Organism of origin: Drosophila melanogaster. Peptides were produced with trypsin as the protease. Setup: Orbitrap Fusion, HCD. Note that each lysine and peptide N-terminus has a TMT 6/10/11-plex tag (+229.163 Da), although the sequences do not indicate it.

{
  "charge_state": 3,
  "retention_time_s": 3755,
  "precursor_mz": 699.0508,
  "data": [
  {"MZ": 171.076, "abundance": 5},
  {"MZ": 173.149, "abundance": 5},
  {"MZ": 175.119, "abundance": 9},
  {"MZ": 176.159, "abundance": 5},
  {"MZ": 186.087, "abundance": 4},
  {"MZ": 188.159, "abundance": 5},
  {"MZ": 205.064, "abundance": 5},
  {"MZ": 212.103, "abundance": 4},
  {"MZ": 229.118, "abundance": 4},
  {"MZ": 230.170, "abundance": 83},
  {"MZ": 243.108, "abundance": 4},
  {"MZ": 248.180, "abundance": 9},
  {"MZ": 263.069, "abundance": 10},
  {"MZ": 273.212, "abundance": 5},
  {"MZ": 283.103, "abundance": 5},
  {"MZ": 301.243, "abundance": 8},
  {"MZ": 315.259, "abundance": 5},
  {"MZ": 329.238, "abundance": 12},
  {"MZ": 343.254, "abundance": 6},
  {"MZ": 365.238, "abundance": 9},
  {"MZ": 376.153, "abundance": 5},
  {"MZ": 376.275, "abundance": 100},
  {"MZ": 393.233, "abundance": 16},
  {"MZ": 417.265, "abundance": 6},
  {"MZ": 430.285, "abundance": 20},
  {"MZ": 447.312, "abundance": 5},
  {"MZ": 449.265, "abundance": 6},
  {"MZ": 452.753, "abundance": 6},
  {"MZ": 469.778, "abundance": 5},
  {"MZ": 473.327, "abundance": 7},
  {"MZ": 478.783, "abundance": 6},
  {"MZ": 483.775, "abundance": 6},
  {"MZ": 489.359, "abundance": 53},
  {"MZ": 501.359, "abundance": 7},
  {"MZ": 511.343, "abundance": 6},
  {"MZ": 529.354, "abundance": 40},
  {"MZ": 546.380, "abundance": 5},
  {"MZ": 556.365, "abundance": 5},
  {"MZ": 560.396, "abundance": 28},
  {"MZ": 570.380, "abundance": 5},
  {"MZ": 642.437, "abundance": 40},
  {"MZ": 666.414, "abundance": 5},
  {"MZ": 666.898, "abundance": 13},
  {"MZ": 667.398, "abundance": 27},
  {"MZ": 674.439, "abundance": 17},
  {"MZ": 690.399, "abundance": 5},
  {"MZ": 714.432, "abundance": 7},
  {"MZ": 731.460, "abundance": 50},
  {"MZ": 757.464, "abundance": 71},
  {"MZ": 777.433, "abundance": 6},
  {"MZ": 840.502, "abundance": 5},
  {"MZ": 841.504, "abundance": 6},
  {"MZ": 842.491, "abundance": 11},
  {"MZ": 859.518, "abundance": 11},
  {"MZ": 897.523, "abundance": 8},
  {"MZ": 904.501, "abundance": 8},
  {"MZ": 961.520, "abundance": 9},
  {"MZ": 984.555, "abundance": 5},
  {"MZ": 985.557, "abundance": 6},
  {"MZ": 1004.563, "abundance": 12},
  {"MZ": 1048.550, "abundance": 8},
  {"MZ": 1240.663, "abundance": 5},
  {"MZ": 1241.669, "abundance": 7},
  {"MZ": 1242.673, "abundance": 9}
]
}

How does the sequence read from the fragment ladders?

Neutral precursor mass: 2094.131 Da, from m/z 699.0508 at charge 3+.

y ions read from the C-terminal end; the starting point is water plus a proton (19.018):
y1 376.275: +357.257 = K(+229.16)
y2 489.359: +113.084 = L/I
y3 560.396: +71.037 = A
y4 674.439: +114.043 = N
y5 731.460: +57.021 = G
y6 859.518: +128.058 = Q
Beyond the last y ion, up to the whole peptide (MH+): 1235.62 = an open gap

b series (read from the N-terminus; start 1.007, a proton):
b1 329.238: +328.231 = V with the terminal +229.16
b2 430.285: +101.047 = T
b3 529.354: +99.069 = V
b4 642.437: +113.083 = L/I
b5 757.464: +115.027 = D
b6 904.501: +147.037 = M(+15.99)
b7 961.520: +57.019 = G
b8 1048.550: +87.030 = S

From b 1048.550, y 859.518 and the neutral mass: 188.08 = a gap that may be G + M, or S + T (this step gives no order)

Partial sequence: VTVLDM[+15.9949]GS<gap 188.08>QGNALK. Any L could be I.

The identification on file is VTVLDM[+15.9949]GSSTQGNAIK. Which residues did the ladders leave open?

Gap 188.08 -> ST (188.080)
Calculated mass 2094.140 Da; observed 2094.131 Da.

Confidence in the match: secure
Ions assigned: 376.275 y1 +K | 489.359 y2 +I | 560.396 y3 +A | 674.439 y4 +N | 731.460 y5 +G | 859.518 y6 +Q | 329.238 b1 +V | 430.285 b2 +T | 529.354 b3 +V | 642.437 b4 +L | 757.464 b5 +D | 904.501 b6 +M[+15.9949] | 961.520 b7 +G | 1048.550 b8 +S | 714.432 y5-NH3 | 842.491 y6-NH3 | 511.343 b3-H2O | 840.502 b6-CH4SO | 897.523 b7-CH4SO | 984.555 b8-CH4SO | 301.243 a1 | 501.359 a3 | 186.087 int. QG | 205.064 int. M[+15.9949]G | 229.118 int. LD | 243.108 int. GNA | 263.069 int. DM[+15.9949] | 376.153 int. LDM[+15.9949] | 230.170 cleaved tag | 985.557 b8-CH4SO M+1